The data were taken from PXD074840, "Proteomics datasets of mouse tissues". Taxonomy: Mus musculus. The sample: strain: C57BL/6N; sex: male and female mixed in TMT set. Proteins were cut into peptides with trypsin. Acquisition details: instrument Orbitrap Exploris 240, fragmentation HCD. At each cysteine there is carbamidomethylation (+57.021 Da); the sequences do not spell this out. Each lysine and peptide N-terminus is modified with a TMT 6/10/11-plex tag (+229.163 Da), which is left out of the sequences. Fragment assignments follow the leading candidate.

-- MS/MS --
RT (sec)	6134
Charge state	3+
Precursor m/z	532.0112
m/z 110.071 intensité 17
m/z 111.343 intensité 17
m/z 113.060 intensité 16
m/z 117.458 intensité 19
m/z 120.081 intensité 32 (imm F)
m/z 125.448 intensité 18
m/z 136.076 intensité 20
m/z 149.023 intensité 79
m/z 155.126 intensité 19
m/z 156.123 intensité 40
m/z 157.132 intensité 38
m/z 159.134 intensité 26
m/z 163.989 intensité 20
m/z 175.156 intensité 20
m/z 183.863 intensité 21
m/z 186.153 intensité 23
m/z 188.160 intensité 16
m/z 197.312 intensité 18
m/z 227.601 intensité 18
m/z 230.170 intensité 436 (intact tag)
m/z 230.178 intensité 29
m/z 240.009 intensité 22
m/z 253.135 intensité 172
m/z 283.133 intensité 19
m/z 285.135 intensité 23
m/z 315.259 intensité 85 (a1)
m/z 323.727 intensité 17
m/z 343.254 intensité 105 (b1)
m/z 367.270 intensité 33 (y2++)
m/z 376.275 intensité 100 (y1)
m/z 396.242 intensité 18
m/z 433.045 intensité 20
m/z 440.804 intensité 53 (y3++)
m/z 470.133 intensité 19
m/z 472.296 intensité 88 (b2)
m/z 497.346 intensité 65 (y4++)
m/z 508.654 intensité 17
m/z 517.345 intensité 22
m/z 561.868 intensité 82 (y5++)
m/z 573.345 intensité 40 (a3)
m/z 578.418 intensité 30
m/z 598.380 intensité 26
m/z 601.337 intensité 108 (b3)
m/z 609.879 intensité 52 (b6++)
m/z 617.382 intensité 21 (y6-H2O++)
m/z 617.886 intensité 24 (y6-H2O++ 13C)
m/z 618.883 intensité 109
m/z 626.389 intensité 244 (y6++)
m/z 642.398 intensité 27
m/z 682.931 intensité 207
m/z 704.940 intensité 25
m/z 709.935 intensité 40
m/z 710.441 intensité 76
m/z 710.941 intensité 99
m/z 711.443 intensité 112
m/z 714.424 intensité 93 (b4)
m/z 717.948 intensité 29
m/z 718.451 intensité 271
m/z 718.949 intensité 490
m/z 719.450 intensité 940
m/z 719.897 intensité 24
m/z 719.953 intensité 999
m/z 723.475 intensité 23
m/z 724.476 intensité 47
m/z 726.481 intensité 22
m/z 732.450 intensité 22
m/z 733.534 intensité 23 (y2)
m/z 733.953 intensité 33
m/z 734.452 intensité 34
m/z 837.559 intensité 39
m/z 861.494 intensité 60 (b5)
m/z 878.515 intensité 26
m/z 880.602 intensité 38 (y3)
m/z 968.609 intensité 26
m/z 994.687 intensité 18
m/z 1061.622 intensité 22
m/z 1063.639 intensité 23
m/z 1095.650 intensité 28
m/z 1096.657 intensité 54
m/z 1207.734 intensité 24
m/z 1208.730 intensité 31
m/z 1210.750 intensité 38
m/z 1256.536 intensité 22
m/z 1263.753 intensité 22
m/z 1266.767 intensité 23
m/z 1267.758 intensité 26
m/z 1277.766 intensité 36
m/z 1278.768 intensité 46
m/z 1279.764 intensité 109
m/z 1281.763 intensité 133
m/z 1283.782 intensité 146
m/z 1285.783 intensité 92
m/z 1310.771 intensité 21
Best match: IEEIFKK (confidence 0.99)
Theoretical neutral mass: 1593.0110 Da
Precursor mass error: +0.5 ppm
Matched intensity: 24%
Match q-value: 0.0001
Source protein: Creatine kinase M-type (Ckm, P07310)
Protein's organism: Mus musculus
Observed mass: 1593.012 Da
Order not shown by the fragments: none